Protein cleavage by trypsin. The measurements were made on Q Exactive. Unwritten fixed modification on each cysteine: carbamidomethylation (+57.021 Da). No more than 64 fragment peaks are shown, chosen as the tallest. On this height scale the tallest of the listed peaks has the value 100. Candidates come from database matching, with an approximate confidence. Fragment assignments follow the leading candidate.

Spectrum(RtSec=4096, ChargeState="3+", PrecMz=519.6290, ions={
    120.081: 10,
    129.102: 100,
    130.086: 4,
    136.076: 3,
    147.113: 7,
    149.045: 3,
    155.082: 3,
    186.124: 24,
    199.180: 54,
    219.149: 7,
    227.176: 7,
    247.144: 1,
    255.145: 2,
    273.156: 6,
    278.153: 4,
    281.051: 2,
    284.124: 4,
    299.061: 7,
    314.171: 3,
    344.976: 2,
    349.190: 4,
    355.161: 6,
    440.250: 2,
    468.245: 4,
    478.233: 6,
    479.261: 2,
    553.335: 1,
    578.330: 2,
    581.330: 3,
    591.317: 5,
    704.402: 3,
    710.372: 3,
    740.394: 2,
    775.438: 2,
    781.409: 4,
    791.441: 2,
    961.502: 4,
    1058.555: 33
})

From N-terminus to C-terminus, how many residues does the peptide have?
A total of 15 residues.

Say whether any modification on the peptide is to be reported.
Modifications to report: none.

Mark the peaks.
y1 +K (147.113); y2 +M (278.153); y3 +A (349.190); y4 +E (478.233); y5 +I (591.317); y6 +I (704.402); y7 +A (775.438); y9 +GE (961.502); y10 +P (1058.555); b2 +LI (227.176); y1-H2O (129.102); y1-NH3 (130.086); a2 (199.180); int SGK-H2O (255.145); int SGK (273.156); int PGE (284.124); int EAI (314.171); int PGEA (355.161); int PGEAI (468.245); int PGEAII (581.330)

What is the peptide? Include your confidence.
- LISGKPGEAIIEAMK: confident

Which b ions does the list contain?
b2.